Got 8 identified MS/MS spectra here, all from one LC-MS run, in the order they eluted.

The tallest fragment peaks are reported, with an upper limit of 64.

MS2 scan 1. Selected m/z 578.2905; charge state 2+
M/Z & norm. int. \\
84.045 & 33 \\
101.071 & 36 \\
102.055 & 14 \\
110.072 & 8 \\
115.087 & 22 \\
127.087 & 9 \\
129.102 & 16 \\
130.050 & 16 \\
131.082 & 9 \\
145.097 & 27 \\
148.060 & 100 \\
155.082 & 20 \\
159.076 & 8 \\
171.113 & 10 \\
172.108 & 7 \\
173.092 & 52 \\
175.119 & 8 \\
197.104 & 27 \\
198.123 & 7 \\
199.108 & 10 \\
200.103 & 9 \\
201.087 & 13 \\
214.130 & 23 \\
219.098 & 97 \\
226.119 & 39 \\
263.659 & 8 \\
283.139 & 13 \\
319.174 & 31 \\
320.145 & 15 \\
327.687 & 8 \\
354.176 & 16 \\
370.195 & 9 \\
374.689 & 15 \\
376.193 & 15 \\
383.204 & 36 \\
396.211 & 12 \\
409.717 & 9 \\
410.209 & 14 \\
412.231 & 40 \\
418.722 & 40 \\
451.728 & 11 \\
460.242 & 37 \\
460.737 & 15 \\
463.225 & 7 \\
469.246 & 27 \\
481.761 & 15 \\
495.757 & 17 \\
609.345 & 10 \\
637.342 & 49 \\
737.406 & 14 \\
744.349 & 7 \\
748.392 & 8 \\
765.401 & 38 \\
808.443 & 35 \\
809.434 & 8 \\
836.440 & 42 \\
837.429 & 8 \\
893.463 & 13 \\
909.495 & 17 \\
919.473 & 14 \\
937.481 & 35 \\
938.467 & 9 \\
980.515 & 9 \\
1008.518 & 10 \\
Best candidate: GRPTPQQATAE, probability 99%
Assignments:
148.060	y1
219.098	y2
320.145	y3
744.349	y7
214.130	b2
412.231	b4
637.342	b6
319.174	b6 2+
765.401	b7
383.204	b7 2+
836.440	b8
418.722	b8 2+
937.481	b9
469.246	b9 2+
1008.518	b10
130.050	y1-H2O
201.087	y2-H2O
197.104	b2-NH3
374.689	b7-NH3 2+
409.717	b8-H2O 2+
410.209	b8-NH3 2+
919.473	b9-H2O
460.242	b9-H2O 2+
460.737	b9-NH3 2+
495.757	b10-H2O 2+
609.345	a6
737.406	a7
808.443	a8
909.495	a9
145.097	int(AT-CO)
155.082	int(AT-H2O)
171.113	int(PT-CO)
172.108	int(QA-CO)
173.092	int(AT)
198.123	int(PQ-CO)
199.108	int(PT)
200.103	int(QA)
226.119	int(PQ)
354.176	int(PQQ)
84.045	Imm-E-H2O
101.071	Imm-Q
102.055	Imm-E

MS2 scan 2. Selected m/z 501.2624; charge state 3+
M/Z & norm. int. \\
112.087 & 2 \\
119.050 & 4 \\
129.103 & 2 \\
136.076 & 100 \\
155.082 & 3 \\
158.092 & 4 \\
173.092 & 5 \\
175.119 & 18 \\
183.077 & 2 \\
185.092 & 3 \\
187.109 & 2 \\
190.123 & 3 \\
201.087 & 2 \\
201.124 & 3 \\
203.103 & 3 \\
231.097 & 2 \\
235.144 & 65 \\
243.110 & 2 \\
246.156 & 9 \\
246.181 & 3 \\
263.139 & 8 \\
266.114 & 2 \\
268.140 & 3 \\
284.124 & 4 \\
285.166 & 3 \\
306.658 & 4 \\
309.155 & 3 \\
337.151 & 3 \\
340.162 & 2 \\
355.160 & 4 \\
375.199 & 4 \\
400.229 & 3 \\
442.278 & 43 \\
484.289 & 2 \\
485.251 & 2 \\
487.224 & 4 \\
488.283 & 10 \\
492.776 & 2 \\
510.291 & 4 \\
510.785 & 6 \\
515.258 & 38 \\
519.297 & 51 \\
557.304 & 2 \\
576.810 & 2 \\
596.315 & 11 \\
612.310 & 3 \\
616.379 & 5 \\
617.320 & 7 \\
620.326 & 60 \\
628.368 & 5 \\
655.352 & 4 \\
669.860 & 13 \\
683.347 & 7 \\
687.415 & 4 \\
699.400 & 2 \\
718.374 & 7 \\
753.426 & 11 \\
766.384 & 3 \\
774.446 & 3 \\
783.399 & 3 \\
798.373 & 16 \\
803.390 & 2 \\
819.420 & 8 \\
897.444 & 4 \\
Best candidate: RGSVDPATTELEAR, probability 90%; or YVSDQRPVDGPLR, probability 5%
Assignments (best match):
175.119	y1
246.156	y2
375.199	y3
488.283	y4
617.320	y5
718.374	y6
819.420	y7
400.229	b4
515.258	b5
612.310	b6
306.658	b6 2+
683.347	b7
158.092	y1-NH3
485.251	y9-H2O 2+
766.384	b8-H2O
655.352	a7
284.124	int(DPA)
112.087	Imm-R-NH3

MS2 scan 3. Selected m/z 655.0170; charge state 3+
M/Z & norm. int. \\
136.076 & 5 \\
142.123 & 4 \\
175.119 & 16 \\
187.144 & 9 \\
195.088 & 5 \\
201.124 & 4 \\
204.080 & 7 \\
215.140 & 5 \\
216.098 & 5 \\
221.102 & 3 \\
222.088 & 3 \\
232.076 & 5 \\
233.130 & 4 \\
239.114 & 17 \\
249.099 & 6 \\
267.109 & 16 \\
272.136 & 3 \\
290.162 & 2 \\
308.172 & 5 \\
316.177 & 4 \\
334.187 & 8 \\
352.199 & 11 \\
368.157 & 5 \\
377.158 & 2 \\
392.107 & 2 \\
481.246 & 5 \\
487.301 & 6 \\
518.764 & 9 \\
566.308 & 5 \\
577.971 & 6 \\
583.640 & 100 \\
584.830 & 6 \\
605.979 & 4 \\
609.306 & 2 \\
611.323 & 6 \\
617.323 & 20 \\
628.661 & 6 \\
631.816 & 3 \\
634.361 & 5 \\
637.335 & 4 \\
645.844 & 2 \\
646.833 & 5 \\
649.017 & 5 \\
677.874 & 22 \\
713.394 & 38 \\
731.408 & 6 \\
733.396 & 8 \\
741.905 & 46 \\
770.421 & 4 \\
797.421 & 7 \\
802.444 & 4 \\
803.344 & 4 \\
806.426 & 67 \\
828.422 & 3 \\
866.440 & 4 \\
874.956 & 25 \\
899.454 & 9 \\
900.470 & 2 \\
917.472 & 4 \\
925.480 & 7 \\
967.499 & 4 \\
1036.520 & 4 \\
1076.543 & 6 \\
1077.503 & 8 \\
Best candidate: LTHEQSVAIRDPEVVNR, probability 99%
Assignments:
175.119	y1
487.301	y4
713.394	y6
828.422	y7
584.830	y10 2+
634.361	y11 2+
677.874	y12 2+
741.905	y13 2+
806.426	y14 2+
874.956	y15 2+
583.640	y15 3+
925.480	y16 2+
215.140	b2
352.199	b3
481.246	b4
609.306	b5
866.440	b8
272.136	y2-NH3
967.499	y8-NH3
733.396	y13-NH3 2+
797.421	y14-H2O 2+
334.187	b3-H2O
617.323	b11-NH3 2+
187.144	a2
649.017	prec-H2O 3+
216.098	int(QS)
221.102	int(TH-H2O)
239.114	int(TH)
249.099	int(HE-H2O)
267.109	int(HE)
368.157	int(THE)

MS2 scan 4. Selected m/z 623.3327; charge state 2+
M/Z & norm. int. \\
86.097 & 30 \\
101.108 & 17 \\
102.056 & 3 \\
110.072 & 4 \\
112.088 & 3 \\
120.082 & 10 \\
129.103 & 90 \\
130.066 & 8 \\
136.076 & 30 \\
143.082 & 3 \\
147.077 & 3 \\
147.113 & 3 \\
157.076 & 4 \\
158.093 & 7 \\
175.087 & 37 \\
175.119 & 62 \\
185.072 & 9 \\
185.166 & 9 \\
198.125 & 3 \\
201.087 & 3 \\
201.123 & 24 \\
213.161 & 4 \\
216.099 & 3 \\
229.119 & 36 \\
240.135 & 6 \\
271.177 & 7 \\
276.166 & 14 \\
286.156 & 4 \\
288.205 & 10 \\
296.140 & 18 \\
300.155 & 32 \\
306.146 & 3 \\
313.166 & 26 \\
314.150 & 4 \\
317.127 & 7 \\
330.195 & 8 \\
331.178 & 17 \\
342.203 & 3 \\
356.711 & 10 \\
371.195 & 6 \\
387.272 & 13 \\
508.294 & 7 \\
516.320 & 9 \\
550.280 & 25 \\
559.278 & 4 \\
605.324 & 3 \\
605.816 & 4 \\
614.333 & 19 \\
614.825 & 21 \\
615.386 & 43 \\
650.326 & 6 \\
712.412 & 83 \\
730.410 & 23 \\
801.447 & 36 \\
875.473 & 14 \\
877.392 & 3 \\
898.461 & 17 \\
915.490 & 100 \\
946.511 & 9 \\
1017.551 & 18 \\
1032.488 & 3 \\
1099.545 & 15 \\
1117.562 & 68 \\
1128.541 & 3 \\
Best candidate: VEAAYPAAQAVR, probability 90%
Assignments:
175.119	y1
712.412	y7
356.711	y7 2+
875.473	y8
946.511	y9
1017.551	y10
229.119	b2
300.155	b3
371.195	b4
158.093	y1-NH3
201.123	a2
614.333	prec-H2O 2+
614.825	prec-NH3 2+
240.135	int(PAA)
306.146	int(AAY)
102.056	Imm-E
112.088	Imm-R-NH3
136.076	Imm-Y

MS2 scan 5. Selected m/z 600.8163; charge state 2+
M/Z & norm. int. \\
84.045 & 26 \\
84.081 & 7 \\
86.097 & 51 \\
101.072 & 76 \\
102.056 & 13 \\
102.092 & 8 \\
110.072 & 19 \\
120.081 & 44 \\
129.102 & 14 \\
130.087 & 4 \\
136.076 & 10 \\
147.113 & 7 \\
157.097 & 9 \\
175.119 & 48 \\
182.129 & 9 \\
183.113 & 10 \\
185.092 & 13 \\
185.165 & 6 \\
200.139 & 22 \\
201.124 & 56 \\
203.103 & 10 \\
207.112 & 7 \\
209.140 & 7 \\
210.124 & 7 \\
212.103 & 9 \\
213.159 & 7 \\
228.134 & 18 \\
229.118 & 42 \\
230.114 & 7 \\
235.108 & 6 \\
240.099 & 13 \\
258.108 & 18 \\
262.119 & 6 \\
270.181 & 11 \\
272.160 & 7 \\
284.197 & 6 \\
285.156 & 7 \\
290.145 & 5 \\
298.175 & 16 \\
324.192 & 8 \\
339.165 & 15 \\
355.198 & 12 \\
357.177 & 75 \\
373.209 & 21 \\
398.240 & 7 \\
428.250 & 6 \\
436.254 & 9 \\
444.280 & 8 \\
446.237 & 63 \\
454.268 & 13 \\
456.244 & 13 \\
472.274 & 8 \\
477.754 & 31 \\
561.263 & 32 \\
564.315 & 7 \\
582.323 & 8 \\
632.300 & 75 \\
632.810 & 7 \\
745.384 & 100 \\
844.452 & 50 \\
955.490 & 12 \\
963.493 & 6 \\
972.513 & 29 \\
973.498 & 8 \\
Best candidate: VEQVLADGVDR, probability 99%
Assignments:
175.119	y1
290.145	y2
446.237	y4
561.263	y5
632.300	y6
745.384	y7
844.452	y8
972.513	y9
229.118	b2
357.177	b3
456.244	b4
955.490	y9-NH3
477.754	y9-H2O 2+
339.165	b3-H2O
201.124	a2
428.250	a4
129.102	int(GV-CO)
157.097	int(GV)
185.165	int(VL-CO)
200.139	int(QV-CO)
213.159	int(VL)
228.134	int(QV)
230.114	int(EQ-CO)
240.099	int(EQ-H2O)
258.108	int(EQ)
284.197	int(VLA)
84.045	Imm-E-H2O
86.097	Imm-L/I
101.072	Imm-Q
102.056	Imm-E

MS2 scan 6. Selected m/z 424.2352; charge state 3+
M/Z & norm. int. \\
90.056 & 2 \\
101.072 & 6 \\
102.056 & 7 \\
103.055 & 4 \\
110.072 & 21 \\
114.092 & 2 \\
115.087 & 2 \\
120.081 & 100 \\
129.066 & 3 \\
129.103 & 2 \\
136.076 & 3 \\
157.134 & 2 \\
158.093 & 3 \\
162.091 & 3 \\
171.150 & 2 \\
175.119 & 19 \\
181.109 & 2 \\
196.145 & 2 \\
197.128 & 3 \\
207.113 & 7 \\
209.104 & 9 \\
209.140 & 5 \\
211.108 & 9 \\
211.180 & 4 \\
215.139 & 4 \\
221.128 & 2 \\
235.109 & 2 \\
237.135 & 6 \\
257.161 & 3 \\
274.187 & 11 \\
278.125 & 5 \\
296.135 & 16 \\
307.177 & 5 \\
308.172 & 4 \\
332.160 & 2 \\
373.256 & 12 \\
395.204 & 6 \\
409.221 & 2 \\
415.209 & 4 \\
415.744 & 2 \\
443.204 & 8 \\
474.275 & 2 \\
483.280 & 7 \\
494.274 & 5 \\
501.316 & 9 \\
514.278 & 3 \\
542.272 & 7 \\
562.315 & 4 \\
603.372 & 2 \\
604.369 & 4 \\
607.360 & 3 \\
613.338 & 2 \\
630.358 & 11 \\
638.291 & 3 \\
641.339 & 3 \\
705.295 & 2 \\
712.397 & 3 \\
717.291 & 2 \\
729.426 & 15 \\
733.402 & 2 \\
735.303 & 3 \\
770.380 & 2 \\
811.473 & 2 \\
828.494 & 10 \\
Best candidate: FSAHVVEQVVR, probability 99%
Assignments:
175.119	y1
274.187	y2
373.256	y3
501.316	y4
630.358	y5
729.426	y6
828.494	y7
483.280	y8 2+
562.315	y10 2+
235.109	b2
443.204	b4
542.272	b5
641.339	b6
770.380	b7
158.093	y1-NH3
257.161	y2-NH3
712.397	y6-NH3
811.473	y7-NH3
474.275	y8-H2O 2+
207.113	a2
415.209	a4
514.278	a5
181.109	int(AH-CO)
209.104	int(AH)
209.140	int(HV-CO)
237.135	int(HV)
278.125	int(SAH-H2O)
296.135	int(SAH)
308.172	int(AHV)
395.204	int(SAHV)
101.072	Imm-Q
102.056	Imm-E
110.072	Imm-H
120.081	Imm-F

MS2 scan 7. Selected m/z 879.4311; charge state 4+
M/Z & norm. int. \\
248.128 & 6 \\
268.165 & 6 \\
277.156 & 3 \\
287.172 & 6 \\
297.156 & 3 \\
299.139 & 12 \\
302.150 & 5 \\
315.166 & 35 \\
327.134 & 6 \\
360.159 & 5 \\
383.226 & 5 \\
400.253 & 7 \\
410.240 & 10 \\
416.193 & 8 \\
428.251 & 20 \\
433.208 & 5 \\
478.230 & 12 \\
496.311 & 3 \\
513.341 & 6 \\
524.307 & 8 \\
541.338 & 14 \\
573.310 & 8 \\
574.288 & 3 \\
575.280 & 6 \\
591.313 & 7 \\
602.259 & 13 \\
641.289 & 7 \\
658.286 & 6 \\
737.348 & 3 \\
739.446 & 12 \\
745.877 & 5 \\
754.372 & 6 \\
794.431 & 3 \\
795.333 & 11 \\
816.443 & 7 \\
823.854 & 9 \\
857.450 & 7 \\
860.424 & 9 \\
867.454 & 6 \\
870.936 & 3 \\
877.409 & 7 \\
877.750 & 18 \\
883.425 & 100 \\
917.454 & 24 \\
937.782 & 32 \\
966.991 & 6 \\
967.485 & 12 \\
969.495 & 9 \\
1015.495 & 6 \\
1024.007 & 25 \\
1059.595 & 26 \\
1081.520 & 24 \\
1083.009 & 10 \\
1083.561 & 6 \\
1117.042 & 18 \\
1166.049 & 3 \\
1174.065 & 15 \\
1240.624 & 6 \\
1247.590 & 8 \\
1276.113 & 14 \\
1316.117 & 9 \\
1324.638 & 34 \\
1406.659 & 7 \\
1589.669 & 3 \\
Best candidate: IISNIYYPGFNADNVNTQC[+57.0215]RDSATGQVVNKR, probability 99%
Assignments:
1059.595	y10
745.877	y13 2+
860.424	y15 2+
917.454	y16 2+
966.991	y17 2+
1024.007	y18 2+
1081.520	y19 2+
1117.042	y20 2+
1174.065	y21 2+
1247.590	y22 2+
1276.113	y23 2+
1324.638	y24 2+
883.425	y24 3+
937.782	y25 3+
428.251	b4
541.338	b5
867.454	b7
1015.495	y18-NH3 2+
1316.117	y24-NH3 2+
410.240	b4-H2O
524.307	b5-NH3
400.253	a4
513.341	a5
277.156	int(IY)
297.156	int(ISN-H2O)
299.139	int(YY-CO)
302.150	int(PGF)
315.166	int(ISN)
327.134	int(YY)
416.193	int(PGFN)
478.230	int(SNIY)
602.259	int(PGFNAD)
967.485	y17 2+ 13C

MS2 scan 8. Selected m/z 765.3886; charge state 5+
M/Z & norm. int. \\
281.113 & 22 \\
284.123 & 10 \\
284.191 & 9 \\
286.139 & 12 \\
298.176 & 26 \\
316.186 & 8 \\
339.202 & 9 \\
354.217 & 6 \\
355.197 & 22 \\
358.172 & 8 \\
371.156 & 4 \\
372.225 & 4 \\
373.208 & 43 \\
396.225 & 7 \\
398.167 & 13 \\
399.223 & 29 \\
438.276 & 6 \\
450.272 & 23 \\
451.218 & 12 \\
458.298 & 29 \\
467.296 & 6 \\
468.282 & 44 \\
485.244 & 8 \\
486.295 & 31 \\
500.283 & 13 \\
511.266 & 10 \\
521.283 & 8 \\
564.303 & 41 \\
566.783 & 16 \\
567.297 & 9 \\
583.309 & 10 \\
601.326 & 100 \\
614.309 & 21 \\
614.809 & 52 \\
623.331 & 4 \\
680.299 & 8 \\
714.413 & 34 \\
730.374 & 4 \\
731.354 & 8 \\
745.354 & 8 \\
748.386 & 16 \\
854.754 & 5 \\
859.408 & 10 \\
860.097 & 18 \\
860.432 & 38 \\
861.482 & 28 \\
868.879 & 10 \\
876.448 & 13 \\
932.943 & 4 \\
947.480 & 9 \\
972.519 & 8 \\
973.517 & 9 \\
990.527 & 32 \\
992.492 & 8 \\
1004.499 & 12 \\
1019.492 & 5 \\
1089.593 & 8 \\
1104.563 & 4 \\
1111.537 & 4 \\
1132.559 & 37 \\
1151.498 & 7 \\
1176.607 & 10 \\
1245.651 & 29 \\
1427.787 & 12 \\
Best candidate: IKEVYDGAAGQLPEGSTYEQMKPQIVEFLTQQPK, probability 99%
Assignments:
372.225	y3
500.283	y4
601.326	y5
714.413	y6
861.482	y7
990.527	y8
1089.593	y9
1427.787	y12
972.519	y16 2+
1104.563	y18 2+
1176.607	y20 2+
860.097	y22 3+
748.386	b6
876.448	b8
947.480	b9
1004.499	b10
1132.559	b11
566.783	b11 2+
1245.651	b12
623.331	b12 2+
355.197	y3-NH3
583.309	y5-H2O
730.374	b6-H2O
731.354	b6-NH3
859.408	b8-NH3
614.809	b12-NH3 2+
284.123	int(PEG)
339.202	int(QLP)
358.172	int(TQQ)
371.156	int(PEGS)
396.225	int(GQLP)
467.296	int(KPQI)
860.432	y22 3+ 13C

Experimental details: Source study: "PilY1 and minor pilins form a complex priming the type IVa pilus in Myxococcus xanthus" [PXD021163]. The sample under study is from Myxococcus xanthus DK 1622. The study asks how PilY1 and four minor pilins contribute to type IVa pilus extension in Myxococcus xanthus. Label-free proteomics was used on whole-cell extracts of cells grown on CTT agar and on pull-downs of tagged PilY1.3 or PilW3 against tagged GFP controls, to find interaction partners within the pilus machine. Conditions of this sample: strain: DK1622 derivative. The protease here was trypsin. MS instrument: Q Exactive.